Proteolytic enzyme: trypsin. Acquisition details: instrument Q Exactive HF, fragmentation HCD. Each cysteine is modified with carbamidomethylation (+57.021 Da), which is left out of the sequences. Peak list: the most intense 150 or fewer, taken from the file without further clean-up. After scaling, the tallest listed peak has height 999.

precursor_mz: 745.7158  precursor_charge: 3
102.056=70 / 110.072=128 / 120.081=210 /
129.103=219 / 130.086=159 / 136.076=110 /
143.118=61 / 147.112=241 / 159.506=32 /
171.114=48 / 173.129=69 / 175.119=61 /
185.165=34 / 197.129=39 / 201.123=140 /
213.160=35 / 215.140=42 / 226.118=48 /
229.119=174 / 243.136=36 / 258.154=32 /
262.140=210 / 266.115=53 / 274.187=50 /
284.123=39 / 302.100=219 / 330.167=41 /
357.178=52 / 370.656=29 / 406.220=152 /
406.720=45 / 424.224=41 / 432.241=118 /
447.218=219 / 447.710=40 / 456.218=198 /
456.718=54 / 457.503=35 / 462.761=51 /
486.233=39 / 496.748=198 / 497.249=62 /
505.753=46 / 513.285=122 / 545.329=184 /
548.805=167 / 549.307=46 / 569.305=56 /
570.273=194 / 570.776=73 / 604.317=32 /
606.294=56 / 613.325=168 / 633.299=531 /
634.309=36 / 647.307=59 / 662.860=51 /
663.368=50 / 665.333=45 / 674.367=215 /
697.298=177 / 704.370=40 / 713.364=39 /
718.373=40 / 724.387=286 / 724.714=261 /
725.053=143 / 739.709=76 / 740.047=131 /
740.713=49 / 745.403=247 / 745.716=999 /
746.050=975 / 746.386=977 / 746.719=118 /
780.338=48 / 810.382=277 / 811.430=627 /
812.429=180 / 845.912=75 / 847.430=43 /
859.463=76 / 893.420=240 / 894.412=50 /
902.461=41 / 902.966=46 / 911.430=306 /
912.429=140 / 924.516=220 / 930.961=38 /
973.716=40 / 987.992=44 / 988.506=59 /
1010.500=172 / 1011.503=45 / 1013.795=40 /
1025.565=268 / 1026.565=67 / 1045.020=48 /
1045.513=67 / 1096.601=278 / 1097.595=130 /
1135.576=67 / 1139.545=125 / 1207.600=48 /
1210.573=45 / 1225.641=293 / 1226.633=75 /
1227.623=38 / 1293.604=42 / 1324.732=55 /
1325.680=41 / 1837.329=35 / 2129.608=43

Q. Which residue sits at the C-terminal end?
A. Lysine (K)

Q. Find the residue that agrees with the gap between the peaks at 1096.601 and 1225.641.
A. The residue matching the gap of 129.040 is glutamate (E), residue mass 129.043.

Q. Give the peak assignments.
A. [(102.056, "immonium E"), (110.072, "immonium H"), (129.103, "y1-H2O"), (130.086, "y1-NH3"), (136.076, "immonium Y"), (143.118, "internal-LG-CO"), (147.112, "y1"), (171.114, "internal-LG"), (173.129, "internal-TV-CO"), (197.129, "internal-LT-H2O"), (201.123, "internal-TV"), (215.140, "internal-LT"), (243.136, "internal-EL"), (262.140, "y2"), (330.167, "internal-TVE"), (406.220, "y7 2+"), (406.720, "y7 2+ M+1"), (432.241, "y4"), (447.710, "b7-NH3 2+"), (456.218, "b7 2+"), (456.718, "b7 2+ M+1"), (462.761, "y8 2+"), (496.748, "b8-H2O 2+"), (497.249, "b8-H2O 2+ M+1"), (505.753, "b8 2+"), (513.285, "y9 2+"), (545.329, "y5"), (548.805, "y10 2+"), (549.307, "y10 2+ M+1"), (570.273, "b9 2+"), (570.776, "b9 2+ M+1"), (604.317, "y11-H2O 2+"), (613.325, "y11 2+"), (647.307, "b11-H2O 2+"), (662.860, "y12 2+"), (663.368, "y12 2+ M+1"), (674.367, "y6"), (697.298, "b5"), (724.387, "p-CH4SO 3+"), (739.709, "p-H2O 3+"), (740.047, "p-NH3 3+"), (745.716, "p 3+"), (746.050, "p 3+ M+1"), (810.382, "b6"), (811.430, "y7"), (812.429, "y7 M+1"), (845.912, "b14 2+"), (847.430, "b7-CH4SO"), (893.420, "b7-H2O"), (911.430, "b7"), (912.429, "b7 M+1"), (924.516, "y8"), (930.961, "b16 2+"), (1010.500, "b8"), (1011.503, "b8 M+1"), (1025.565, "y9"), (1026.565, "y9 M+1"), (1045.020, "b18 2+"), (1045.513, "b18 2+ M+1"), (1096.601, "y10"), (1097.595, "y10 M+1"), (1139.545, "b9"), (1210.573, "b10"), (1225.641, "y11"), (1293.604, "b11-H2O")]

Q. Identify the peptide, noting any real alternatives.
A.
1. M[Oxidation]RETYLTVEATIHELGLDK: 0.99
Likely co-fragmented peptide: DLQFELIPVDM[Oxidation]R (2+, m/z 746.38): y1 175.119, b2 229.119, b3 357.178, y5 633.299, y6 746.386, y9 1135.576